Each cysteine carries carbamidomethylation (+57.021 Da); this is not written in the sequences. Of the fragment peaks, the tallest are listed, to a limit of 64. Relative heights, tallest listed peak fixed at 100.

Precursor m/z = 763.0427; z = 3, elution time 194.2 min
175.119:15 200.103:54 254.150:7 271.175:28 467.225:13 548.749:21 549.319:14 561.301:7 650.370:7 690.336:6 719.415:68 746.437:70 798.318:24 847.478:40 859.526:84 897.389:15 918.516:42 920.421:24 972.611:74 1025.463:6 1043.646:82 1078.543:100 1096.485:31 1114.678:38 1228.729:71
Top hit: [Gln->pyro-Glu]-QEGKQDEVQAICAQGINLFR
Estimated probability: 0.99
Could also be: none in contention
PTMs: cyclisation to pyroglutamate on the N-terminus
Elemental formula: C97H155N29O33S
Calculated monoisotopic mass: 2286.1063 Da
Error: -0.0 ppm
Explained intensity: 40%
Bonds covered: 10 of 19
Taxon: Pseudomonas putida
Order not fixed by the main ion series: Q1-E7, G15-I16, N17-F19
Fragment matches: 175.119: y1, 548.749: b10^2+, 549.319: y4, 719.415: y6, 798.318: b7, 847.478: y7, 897.389: b8, 918.516: y8, 1025.463: b9, 1078.543: y9, 1096.485: b10

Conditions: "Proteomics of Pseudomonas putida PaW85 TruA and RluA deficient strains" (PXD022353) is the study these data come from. The material is from Pseudomonas putida KT2440. Sample conditions: strain: PaW85 (KT2440 isogenic); material: whole cells; genotype: wild type; medium: M9 glucose + casamino acids; time: mid-log phase. Enzyme: trypsin. The instrument was LTQ Orbitrap XL.